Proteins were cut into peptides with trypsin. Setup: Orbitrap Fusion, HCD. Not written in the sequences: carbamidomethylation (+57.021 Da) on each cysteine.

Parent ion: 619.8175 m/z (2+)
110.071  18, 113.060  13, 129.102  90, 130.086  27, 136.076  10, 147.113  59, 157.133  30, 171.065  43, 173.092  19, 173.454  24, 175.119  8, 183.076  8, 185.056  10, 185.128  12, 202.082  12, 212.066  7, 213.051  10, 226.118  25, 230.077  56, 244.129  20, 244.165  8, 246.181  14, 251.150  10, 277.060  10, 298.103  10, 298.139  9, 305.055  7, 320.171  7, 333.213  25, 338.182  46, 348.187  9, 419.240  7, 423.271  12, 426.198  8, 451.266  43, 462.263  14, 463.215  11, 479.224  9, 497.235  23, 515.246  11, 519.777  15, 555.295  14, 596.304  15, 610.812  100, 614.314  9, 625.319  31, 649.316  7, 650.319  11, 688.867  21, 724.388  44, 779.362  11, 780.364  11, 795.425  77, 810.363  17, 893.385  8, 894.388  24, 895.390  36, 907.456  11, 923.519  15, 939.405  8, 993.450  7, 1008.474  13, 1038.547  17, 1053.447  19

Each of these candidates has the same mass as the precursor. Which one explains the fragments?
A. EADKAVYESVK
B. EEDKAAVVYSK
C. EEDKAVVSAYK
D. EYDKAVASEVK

Answer: A
Matched fragment ions of the b and y series: 13 for A, 2 for B, 2 for C and 6 for D.

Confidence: 99%
Assignments:
129.10: y1-H2O+
130.09: y1-NH3+
136.08: imm. Y
147.11: y1+
173.09: a2+
183.08: b2-H2O+
244.13: int DK
246.18: y2+
298.10: b3-H2O+
333.21: y3+
426.20: b4-H2O+
515.25: b5+
519.78: y9++
555.30: y10++
596.30: b6-H2O+
610.81: p-H2O++
614.31: b6+
625.32: y5+
724.39: y6+
795.43: y7+
923.52: y8+
993.45: b9+
1038.55: y9+
Apparently also in the isolation window: DNIDESVDNSK, charge 2, m/z 618.27; its peaks: b2+ 230.08, y3+ 348.19, y4+ 463.22, y6+ 649.32, y8+ 893.39